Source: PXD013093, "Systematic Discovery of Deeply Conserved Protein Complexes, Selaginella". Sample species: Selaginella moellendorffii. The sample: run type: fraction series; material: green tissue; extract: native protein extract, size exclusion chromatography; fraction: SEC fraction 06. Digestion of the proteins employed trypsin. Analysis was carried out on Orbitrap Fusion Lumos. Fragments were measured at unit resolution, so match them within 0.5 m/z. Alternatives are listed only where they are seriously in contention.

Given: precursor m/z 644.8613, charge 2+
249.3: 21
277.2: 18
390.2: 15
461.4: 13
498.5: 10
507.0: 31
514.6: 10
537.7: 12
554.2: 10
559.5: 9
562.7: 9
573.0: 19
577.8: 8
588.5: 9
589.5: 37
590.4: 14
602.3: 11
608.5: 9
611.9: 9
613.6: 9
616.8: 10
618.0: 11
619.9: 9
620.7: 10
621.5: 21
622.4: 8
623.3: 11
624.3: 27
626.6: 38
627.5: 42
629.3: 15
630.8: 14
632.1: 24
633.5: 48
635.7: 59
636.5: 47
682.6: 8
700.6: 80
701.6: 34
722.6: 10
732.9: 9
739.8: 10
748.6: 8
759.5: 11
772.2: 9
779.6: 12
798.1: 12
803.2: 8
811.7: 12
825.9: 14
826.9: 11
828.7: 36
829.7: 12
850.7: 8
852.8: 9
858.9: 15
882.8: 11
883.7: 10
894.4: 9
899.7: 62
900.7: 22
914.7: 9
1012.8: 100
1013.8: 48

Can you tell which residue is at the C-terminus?
K, that is, lysine.

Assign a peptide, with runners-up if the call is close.
1. YIIAQPEVLDK	secure

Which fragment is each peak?
249.3 is a(2); 277.2 is b(2); 461.4 is b(4); 507.0 is y(9)²⁺; 589.5 is b(5); 590.4 is b(5)+i; 635.7 is precursor-H2O²⁺; 700.6 is y(6); 701.6 is y(6)+i; 828.7 is y(7); 829.7 is y(7)+i; 899.7 is y(8); 900.7 is y(8)+i; 914.7 is b(8); 1012.8 is y(9); 1013.8 is y(9)+i

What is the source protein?
Strictosidine synthase conserved region domain-containing protein (SELMODRAFT_136874, D8TCK9), residues 288 to 298.